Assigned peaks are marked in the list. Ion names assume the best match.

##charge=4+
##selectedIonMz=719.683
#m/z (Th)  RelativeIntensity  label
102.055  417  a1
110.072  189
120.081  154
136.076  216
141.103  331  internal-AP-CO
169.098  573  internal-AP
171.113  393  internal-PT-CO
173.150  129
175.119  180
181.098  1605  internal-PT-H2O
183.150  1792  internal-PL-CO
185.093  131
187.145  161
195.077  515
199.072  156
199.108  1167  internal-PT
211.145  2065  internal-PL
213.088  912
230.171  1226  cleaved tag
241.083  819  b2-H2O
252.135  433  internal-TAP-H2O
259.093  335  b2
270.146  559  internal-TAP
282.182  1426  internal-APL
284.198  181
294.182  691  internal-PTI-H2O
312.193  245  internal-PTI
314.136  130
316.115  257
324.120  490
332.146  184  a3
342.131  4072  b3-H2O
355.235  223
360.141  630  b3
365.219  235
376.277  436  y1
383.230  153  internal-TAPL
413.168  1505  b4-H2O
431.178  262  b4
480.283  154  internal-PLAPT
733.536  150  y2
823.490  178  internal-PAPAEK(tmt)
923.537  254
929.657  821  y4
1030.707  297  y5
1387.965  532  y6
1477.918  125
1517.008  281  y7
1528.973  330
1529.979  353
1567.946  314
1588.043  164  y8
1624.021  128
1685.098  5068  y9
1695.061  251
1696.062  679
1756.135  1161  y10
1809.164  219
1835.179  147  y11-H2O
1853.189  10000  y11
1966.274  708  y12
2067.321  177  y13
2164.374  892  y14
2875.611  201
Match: (ac)-SETAPLAPTIPAPAEK(tmt)TPVK(tmt)K(tmt)
Estimated confidence: 99%
Calculated mass: 2874.7039 Da; Intensity explained: 86%; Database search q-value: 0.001; Protein: Histone H1.3 (H1-3, P16402); Protein positions: 2-22; Protein's organism: Homo sapiens

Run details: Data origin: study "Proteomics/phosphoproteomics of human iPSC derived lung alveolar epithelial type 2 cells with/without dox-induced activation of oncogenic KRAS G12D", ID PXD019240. The analysed material came from Homo sapiens. Sample details: strain: iPSC line with NKX2-1 GFP and SFTPC tdTomato reporters; material: iPSC-derived alveolar epithelial type 2 cells; genotype: doxycycline-inducible KRAS G12D in AAVS1; extract: whole proteome; tmt mix: doxycycline vs vehicle. Proteolysis: trypsin. Data acquired on Q Exactive HF-X. Peaks come from MaxQuant's processed lists, in which most multiply charged fragments are given as 1+.